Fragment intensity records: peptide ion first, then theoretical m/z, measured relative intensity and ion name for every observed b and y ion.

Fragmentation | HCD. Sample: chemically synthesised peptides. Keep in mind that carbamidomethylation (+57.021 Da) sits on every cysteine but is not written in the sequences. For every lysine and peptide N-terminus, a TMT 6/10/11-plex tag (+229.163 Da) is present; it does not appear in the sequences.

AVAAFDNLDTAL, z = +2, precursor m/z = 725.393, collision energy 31
1. 132.102 5 "y1"
2. 203.139 10 "y2"
3. 301.207 3 "b1"
4. 304.187 4 "y3"
5. 400.276 16 "b2"
6. 419.214 2 "y4"
7. 471.313 27 "b3"
8. 542.350 91 "b4"
9. 689.418 62 "b5"
10. 804.445 56 "b6"
11. 918.488 100 "b7"
12. 1031.572 21 "b8"
13. 1146.599 19 "b9"
14. 1247.647 3 "b10"

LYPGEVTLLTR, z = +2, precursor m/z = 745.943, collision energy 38
1. 175.119 35 "y1"
2. 276.167 6 "y2"
3. 343.254 100 "b1"
4. 389.251 5 "y3"
5. 444.761 3 "y8^2+"
6. 493.287 3 "y9^2+"
7. 502.335 4 "y4"
8. 506.318 55 "b2"
9. 574.819 1 "y10^2+"
10. 603.382 4 "y5"
11. 660.392 3 "b4"
12. 702.451 10 "y6"
13. 789.434 15 "b5"
14. 831.493 1 "y7"
15. 888.515 12 "y8"
16. 985.568 42 "y9"
17. 989.551 8 "b7"
18. 1102.635 4 "b8"
19. 1148.631 18 "y10"
20. 1215.719 1 "b9"
21. 1316.766 2 "b10"

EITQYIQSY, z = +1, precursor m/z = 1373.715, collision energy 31
1. 359.213 24 "b1"
2. 397.172 1 "y3"
3. 472.297 25 "b2"
4. 573.345 31 "b3"
5. 701.403 76 "b4"
6. 864.466 100 "b5"
7. 977.551 52 "b6"
8. 1105.609 32 "b7"
9. 1192.641 11 "b8"